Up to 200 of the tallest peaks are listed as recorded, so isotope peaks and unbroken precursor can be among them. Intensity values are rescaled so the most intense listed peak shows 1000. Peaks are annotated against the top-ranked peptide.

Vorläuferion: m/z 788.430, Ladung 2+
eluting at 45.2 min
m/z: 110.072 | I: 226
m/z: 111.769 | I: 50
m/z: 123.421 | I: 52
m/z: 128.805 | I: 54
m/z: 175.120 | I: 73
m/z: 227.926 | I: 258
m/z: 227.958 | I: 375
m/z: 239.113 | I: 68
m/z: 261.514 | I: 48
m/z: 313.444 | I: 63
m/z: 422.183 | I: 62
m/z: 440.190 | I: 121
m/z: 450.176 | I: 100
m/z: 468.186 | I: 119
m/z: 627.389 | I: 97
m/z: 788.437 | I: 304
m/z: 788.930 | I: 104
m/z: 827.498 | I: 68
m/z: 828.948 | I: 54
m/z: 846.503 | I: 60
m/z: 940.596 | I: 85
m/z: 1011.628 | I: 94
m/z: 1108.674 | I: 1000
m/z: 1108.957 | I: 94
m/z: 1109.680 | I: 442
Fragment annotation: 175.120 is y1 +R | 627.389 is y5 | 827.498 is y7 +SI | 940.596 is y8 +L | 1011.628 is y9 +A | 1108.674 is y10 +P | 468.186 is b4 | 450.176 is b4-H2O | 440.190 is a4 | 788.437 is parent(2+) | 239.113 is internal TH | 110.072 is H immonium | 1109.680 is y10 13C
Peptide: NDTHPALSIPELIR
Confidence in the match: highly likely, 90%
Modifications: none
Matched intensity: 69%
Cleavages seen: 6 of 13
Protein match: Alpha-1,4 glucan phosphorylase (Pygb, A0AAX6QJ63)
Residues: 339-352
Residues the ladder does not order: N1-H4, S8-I9, P10-I13

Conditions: Species in the dataset: Mus musculus and Heterocephalus glaber. Recorded for this sample: extract: in-gel tryptic digest. Digestion enzyme: trypsin. Precursors were fragmented using HCD; instrument: Orbitrap Exploris 480.